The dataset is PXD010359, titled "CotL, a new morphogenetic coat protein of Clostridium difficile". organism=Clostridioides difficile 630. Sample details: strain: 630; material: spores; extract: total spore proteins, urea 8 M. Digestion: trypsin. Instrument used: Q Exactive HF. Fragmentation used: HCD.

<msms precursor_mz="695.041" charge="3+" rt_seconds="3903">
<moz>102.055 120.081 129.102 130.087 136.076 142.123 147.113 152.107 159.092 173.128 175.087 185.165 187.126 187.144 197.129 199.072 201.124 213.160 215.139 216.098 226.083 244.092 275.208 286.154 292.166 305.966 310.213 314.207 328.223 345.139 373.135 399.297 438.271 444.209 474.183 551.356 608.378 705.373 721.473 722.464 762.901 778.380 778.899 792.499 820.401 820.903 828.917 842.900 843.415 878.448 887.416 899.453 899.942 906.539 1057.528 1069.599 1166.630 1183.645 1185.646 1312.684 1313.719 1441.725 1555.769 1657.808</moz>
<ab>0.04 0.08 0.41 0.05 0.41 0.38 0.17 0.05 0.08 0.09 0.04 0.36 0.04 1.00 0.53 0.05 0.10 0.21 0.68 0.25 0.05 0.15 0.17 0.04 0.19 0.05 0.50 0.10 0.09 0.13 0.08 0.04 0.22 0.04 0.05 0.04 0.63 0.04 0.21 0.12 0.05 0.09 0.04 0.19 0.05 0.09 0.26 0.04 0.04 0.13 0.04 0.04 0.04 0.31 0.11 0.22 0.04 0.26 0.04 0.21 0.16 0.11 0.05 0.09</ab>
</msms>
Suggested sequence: ITLVTNEENYNAIGLYKK (prob. 0.99)
Modified residues: none | Formula: C94H151N23O30 | Matched intensity: 80% | Backbone bonds with an ion: 15 of 17 | Measured neutral mass: 2082.101 Da | Order not fixed by the main ion series: I1-T2, A12-I13
Explained peaks: 102.06 -> imm. E; 129.10 -> y(1)-H2O; 130.09 -> y(1)-NH3; 136.08 -> imm. Y; 147.11 -> y(1); 173.13 -> int(VT-CO); 185.17 -> int(LV-CO); 187.14 -> a(2); 197.13 -> b(2)-H2O; 201.12 -> int(VT); 213.16 -> int(LV); 215.14 -> b(2); 216.10 -> int(TN); 226.08 -> int(NE-H2O); 244.09 -> int(NE); 275.21 -> y(2); 292.17 -> int(YK); 310.21 -> b(3)-H2O; 314.21 -> int(TLV); 328.22 -> b(3); 345.14 -> int(TNE); 373.14 -> int(NEE); 438.27 -> y(3); 444.21 -> int(VTNE); 474.18 -> int(TNEE); 551.36 -> y(4); 608.38 -> y(5); 792.50 -> y(7); 820.40 -> y(14)-NH3++; 828.92 -> y(14)++; 878.45 -> y(15)++; 906.54 -> y(8); 1069.60 -> y(9); 1166.63 -> y(10)-NH3; 1183.65 -> y(10); 1312.68 -> y(11); 1441.73 -> y(12); 1555.77 -> y(13)